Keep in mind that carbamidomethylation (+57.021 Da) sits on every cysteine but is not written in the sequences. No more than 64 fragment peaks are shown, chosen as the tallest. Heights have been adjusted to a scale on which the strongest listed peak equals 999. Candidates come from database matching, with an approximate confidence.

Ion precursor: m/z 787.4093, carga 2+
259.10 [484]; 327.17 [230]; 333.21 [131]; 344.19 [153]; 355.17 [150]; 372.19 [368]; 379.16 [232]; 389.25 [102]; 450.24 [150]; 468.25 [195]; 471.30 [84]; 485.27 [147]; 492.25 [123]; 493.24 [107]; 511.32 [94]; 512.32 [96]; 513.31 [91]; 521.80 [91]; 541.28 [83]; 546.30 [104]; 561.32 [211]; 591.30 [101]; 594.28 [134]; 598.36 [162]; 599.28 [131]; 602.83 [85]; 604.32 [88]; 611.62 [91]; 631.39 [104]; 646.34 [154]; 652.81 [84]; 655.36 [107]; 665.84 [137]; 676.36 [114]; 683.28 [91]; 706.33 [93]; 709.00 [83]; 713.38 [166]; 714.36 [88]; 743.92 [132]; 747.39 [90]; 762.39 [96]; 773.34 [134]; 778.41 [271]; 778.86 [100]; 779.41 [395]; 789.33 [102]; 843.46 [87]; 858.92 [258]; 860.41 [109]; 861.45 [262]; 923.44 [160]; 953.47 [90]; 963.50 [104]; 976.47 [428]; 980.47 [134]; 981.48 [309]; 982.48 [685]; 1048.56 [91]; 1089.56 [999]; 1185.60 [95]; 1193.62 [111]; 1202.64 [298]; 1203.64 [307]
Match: SNGIILDNWDLSVK
Probability: 0.99
PTMs: none; Chemical formula: C70H112N18O23; Share of listed intensity explained: 44%; Cleavages seen: 8 of 13; Precursor neutral mass: 1572.804 Da; Stretches of unproven order: S1-G3, D10-L11, S12-K14
Peaks accounted for: b3+ (259.10) | y3+ (333.21) | a4+ (344.19) | b4-NH3+ (355.17) | b4+ (372.19) | b5-NH3+ (468.25) | b5+ (485.27) | y5+ (561.32) | b6+ (598.36) | b7+ (713.38) | y6+ (747.39) | prec-H2O++ (778.41) | y7+ (861.45) | y8+ (976.47) | y9+ (1089.56) | y10-NH3+ (1185.60) | y10+ (1202.64) | y10+ isotope (1203.64)

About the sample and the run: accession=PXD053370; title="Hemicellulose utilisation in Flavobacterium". The material is from Flavobacterium sp. F52. Proteolysis: trypsin. MS instrument: Orbitrap Fusion.